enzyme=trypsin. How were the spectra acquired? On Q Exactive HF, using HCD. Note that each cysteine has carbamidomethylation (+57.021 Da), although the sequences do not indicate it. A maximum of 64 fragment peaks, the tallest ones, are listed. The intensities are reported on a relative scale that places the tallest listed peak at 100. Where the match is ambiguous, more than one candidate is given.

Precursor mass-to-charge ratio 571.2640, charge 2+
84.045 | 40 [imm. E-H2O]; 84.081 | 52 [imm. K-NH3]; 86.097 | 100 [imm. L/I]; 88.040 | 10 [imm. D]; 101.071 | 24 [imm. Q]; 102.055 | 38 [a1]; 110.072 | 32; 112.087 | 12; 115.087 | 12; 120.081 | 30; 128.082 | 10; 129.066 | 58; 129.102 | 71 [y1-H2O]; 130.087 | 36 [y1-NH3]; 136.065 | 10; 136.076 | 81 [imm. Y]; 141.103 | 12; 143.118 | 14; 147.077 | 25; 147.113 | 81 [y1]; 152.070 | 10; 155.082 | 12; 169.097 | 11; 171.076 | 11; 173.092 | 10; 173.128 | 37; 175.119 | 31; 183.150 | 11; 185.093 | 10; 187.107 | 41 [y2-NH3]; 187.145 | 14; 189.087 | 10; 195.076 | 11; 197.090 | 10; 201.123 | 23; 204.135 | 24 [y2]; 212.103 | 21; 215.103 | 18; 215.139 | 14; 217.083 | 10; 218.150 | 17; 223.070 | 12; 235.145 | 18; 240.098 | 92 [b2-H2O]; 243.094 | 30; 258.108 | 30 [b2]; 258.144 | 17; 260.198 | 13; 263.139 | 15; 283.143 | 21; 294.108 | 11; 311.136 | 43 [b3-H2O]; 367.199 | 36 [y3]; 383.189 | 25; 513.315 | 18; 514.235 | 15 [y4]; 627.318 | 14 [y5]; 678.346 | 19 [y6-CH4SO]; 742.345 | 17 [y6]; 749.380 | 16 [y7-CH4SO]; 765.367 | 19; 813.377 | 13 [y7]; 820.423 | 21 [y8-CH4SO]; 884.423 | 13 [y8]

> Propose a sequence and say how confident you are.
EQAADLM[Oxidation]YGK (confident)

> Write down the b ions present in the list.
b2.